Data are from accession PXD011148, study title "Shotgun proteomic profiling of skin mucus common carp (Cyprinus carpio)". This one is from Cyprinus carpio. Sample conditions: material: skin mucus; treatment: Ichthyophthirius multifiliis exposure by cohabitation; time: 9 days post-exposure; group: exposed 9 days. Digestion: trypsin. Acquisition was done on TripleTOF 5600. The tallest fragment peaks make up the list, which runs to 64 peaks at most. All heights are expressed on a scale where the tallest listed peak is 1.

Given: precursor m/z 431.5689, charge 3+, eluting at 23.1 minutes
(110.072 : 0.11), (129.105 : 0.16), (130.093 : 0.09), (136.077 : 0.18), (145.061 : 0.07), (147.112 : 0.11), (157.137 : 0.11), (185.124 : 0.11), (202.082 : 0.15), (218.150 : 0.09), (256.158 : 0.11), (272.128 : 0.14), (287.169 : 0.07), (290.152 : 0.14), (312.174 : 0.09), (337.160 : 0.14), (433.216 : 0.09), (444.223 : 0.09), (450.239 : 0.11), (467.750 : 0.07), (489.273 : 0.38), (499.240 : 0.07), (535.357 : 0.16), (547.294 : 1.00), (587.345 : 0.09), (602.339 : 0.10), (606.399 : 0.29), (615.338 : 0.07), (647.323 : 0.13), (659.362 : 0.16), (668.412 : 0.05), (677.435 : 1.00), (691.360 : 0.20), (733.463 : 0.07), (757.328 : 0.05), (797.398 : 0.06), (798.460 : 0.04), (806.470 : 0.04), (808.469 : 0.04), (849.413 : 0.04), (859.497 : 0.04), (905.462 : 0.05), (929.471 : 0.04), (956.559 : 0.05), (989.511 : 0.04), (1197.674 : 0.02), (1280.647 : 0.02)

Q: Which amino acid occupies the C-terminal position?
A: Lysine, i.e. K.

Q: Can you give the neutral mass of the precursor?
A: (m/z − 1.00728) × 3 = 1291.685 Da.

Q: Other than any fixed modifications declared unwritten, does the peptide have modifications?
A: No.

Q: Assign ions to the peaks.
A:
547.294 y11(2+)
489.273 y5
691.360 b7
659.362 y7
337.160 b3
147.112 y1
110.072 imm H
602.339 y6
218.150 y2
956.559 y10
859.497 y9

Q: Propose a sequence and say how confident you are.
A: AQHPSLGIGDVAK
Probability correct: 99%

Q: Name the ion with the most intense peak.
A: The m/z 547.294 peak is y11(2+), meaning the last 11 residues (HPSLGIGDVAK), charge 2+.

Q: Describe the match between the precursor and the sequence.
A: The error is -2.8 ppm relative to the theoretical m/z of 431.5701.